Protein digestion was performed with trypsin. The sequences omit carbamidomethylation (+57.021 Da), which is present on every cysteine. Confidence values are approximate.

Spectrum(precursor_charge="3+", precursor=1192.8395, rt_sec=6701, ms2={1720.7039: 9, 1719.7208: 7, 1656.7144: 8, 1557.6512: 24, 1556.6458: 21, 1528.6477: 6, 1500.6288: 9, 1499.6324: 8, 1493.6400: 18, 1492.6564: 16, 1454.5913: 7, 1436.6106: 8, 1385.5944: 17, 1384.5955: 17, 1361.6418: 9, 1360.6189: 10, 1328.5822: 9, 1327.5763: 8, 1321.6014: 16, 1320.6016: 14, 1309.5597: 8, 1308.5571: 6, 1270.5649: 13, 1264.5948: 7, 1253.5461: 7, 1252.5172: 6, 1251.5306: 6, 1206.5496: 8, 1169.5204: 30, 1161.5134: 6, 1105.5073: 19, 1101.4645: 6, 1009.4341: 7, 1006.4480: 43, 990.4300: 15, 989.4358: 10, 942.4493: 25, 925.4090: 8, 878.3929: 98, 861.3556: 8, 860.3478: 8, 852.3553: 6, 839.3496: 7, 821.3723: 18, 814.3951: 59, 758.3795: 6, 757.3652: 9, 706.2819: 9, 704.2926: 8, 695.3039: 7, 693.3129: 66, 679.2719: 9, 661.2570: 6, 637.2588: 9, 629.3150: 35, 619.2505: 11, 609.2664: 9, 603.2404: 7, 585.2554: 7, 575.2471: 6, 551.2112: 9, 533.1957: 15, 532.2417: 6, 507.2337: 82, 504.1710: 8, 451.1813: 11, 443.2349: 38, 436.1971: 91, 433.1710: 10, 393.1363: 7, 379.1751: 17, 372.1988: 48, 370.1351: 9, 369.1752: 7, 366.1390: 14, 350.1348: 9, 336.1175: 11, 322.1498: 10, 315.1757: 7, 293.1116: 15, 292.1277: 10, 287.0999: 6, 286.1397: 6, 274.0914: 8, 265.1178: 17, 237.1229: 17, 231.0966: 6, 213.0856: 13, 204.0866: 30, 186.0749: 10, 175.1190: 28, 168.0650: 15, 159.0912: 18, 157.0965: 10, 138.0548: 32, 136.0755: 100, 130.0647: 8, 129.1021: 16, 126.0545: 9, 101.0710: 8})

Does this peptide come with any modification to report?
Yes. What should be reported: oxidation on M32.

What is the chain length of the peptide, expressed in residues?
It has 33 residues.

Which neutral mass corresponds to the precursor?
3575.497 Da = 3 × (m/z − 1.00728).

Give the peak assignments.
136.0755 = imm Y, 878.3929 = y8, 436.1971 = y4, 507.2337 = y5, 693.3129 = y6, 814.3951 = y8-CH4SO, 372.1988 = y4-CH4SO, 1006.4480 = y9, 443.2349 = y5-CH4SO, 629.3150 = y6-CH4SO, 1169.5204 = y10, 175.1190 = y1, 942.4493 = y9-CH4SO, 1557.6512 = y15 isotope, 1556.6458 = y15, 821.3723 = y7, 159.0912 = imm W, 1385.5944 = y13 isotope, 379.1751 = y3, 1384.5955 = y13, 265.1178 = a2, 1492.6564 = y15-CH4SO, 1321.6014 = y13-CH4SO isotope, 129.1021 = internal GV-CO, 293.1116 = b2, 990.4300 = b9-H2O, 1320.6016 = y13-CH4SO, 213.0856 = internal ET-H2O, 1270.5649 = y11, 619.2505 = b5-H2O, 336.1175 = internal DGY, 451.1813 = b4, 157.0965 = internal GV, 292.1277 = internal YQ, 433.1710 = b4-H2O, 989.4358 = y9-NH3, 322.1498 = y2, 350.1348 = b3, 706.2819 = b6-H2O, 1500.6288 = a14, 609.2664 = a5, 637.2588 = b5, 1328.5822 = y12 isotope, 861.3556 = y8-NH3, 1309.5597 = y12-H2O, 1327.5763 = y12, 1499.6324 = y14, 860.3478 = y16++, 101.0710 = imm Q, 315.1757 = y3-CH4SO, 1719.7208 = y16, 1253.5461 = y11-NH3, 1454.5913 = b13-NH3, 585.2554 = y10++, 286.1397 = internal GVE, 1528.6477 = b14, 1308.5571 = b12, 287.0999 = internal GDGG, 231.0966 = internal ET, 1251.5306 = b11

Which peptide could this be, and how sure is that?
YEGTWSNGLQDGYGVETYGDGGTYQGQWAGGM[+15.9949]R - almost certain, 99%

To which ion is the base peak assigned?
m/z: 136.0755 | Ion: imm Y | Description: the immonium ion of tyrosine

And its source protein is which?
Junctophilin-1 (Jph1, Q9ET80), residues 106 to 138.

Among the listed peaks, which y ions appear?
y1, y2, y3, y4, y5, y6, y7, y8, y9, y10, y11, y12, y13, y14, y15 and y16.